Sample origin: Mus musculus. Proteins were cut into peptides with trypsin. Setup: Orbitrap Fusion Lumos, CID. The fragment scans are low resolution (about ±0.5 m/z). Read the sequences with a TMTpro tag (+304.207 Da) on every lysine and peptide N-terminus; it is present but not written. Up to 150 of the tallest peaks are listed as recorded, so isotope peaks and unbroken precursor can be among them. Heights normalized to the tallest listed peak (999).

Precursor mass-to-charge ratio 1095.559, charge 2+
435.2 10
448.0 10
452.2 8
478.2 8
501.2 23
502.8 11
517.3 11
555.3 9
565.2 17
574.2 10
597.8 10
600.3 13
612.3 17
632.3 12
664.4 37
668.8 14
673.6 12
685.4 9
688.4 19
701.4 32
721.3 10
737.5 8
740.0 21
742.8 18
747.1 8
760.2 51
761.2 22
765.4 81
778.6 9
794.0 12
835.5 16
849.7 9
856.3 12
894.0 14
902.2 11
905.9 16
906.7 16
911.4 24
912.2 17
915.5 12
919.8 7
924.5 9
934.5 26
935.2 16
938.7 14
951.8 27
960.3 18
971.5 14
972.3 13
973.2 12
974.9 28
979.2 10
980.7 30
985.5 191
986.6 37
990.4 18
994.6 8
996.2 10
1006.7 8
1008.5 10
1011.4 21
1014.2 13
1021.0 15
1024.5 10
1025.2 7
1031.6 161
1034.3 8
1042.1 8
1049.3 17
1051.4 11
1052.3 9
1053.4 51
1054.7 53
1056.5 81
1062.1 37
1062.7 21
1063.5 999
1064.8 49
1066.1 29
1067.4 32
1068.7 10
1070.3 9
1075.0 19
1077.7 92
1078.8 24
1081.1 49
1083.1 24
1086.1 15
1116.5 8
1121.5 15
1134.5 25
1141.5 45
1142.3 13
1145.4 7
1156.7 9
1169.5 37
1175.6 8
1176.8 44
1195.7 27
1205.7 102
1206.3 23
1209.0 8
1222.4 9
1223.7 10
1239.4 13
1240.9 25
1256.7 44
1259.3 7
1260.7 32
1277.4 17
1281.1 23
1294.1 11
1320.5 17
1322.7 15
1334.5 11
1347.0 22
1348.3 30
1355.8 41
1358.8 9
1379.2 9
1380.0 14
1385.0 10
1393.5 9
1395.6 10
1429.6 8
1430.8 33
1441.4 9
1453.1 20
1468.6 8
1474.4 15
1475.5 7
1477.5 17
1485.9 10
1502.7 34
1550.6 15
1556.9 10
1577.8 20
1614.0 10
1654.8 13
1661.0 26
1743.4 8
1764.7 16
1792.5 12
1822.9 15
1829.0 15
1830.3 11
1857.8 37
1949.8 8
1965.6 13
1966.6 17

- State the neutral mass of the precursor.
  Subtract 1.00728 from the m/z and multiply the result by 2: 2189.103 Da.

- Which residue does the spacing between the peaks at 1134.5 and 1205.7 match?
  Difference 71.2, in line with alanine (A) (residue mass 71.0).

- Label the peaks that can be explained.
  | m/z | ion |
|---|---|
| 985.5 | y9 |
| 1056.5 | y10 |
| 1169.5 | y11 |
| 1256.7 | y12 |
| 1502.7 | y14 |
| 934.5 | b7 |
| 1134.5 | b9 |
| 1205.7 | b10 |
| 1430.8 | b12 |
| 1857.8 | b16 |
| 986.6 | y9 iso1 |

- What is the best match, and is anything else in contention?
  GPAGTM(ox)VSLAPQPSQDTGR 0.99

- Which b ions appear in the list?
  b7, b9, b10, b12 and b16.

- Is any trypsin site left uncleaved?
  Missed cleavages: none.

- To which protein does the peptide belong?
  Zinc finger protein GLI2 (Gli2, Q0VGT2), residues 1384 to 1402.